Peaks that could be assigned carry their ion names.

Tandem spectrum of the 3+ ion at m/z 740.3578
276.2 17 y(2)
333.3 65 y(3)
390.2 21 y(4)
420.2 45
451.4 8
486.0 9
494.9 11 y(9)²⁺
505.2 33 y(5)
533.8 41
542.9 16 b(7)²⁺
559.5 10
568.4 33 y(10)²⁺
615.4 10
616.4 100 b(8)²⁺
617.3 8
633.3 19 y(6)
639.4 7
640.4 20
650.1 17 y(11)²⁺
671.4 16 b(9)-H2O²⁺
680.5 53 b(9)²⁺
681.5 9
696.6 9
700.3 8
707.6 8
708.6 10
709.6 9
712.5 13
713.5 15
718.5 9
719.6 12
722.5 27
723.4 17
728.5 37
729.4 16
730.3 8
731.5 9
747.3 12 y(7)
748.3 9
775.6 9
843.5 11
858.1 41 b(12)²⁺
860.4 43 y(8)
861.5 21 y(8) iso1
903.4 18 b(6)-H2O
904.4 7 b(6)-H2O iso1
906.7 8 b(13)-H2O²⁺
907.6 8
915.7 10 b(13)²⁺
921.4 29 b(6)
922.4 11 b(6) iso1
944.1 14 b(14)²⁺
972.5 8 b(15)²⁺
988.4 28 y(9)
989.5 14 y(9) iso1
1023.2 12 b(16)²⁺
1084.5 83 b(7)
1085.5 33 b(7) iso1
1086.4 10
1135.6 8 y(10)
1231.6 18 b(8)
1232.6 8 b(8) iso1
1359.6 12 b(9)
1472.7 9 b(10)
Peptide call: (tmtpro)-IEDDGSYFQINQDGGTR
Reliability: firm, 99%
Molecular formula: C88[13C]7H144N24[15N]2O35; Precursor mass error: +2.4 ppm; Bonds covered: 11 of 16; Species: Homo sapiens; Measured neutral mass: 2218.052 Da; Order not fixed by the main ion series: I1-S6

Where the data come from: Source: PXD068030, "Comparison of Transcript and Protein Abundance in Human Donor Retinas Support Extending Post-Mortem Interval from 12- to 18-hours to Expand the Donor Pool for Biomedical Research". Organism: Homo sapiens. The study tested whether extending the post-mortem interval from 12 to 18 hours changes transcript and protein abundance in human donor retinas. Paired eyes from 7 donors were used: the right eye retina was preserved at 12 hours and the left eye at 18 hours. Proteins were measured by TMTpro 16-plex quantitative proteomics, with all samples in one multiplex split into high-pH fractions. The sample: material: retina (macular punch inferior to fovea); mixed in multiplex: post-mortem interval 12 h and 18 h, 7 donors; fraction: high pH fraction 20% acetonitrile. Proteins were cut into peptides with trypsin. Setup: Orbitrap Eclipse, CID. Fragment m/z values are accurate only to about 0.5.